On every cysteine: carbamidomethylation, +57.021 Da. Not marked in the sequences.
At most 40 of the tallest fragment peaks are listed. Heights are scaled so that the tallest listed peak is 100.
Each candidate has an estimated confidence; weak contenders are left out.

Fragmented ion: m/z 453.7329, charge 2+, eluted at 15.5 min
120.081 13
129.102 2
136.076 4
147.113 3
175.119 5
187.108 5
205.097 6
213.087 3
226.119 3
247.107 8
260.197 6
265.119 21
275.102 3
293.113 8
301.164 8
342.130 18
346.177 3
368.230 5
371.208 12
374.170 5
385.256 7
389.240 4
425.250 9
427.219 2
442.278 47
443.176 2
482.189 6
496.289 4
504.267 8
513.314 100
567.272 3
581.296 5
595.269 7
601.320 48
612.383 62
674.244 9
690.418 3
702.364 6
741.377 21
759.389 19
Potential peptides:
  FGTPDELK: very high, 99%
Theoretical neutral mass: 905.4494 Da; Intensity explained: 32%; Bond coverage: 7 of 7; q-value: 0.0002; From protein: 1,4-alpha-glucan branching enzyme (PPAR00522_LOCUS14959, A0A7S0YKA0); Residues: 432-439; Neutral mass: 905.451 Da; Residues whose order the peaks leave open: none
Labelled peaks:
147.113 → y1
260.197 → y2
389.240 → y3
504.267 → y4
601.320 → y5
301.164 → y5++
702.364 → y6
759.389 → y7
205.097 → b2
129.102 → y1-H2O
741.377 → y7-H2O
342.130 → int. PDE
443.176 → int. TPDE
120.081 → F immonium
Probably co-isolated: EYVAGPLR (2+, m/z 452.75): y1 175.119, b2 293.113, y3 385.256, y4 442.278, y5 513.314, y6 612.383

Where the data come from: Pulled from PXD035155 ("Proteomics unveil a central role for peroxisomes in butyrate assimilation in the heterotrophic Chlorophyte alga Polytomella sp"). The origin of the sample is Polytomella sp. SAG 198.80. The sample: strain: SAG 198.80; material: cells; medium: HAP medium with acetate (1 gC/L); time: exponential growth phase. The digesting enzyme was trypsin. MS used: Q Exactive HF.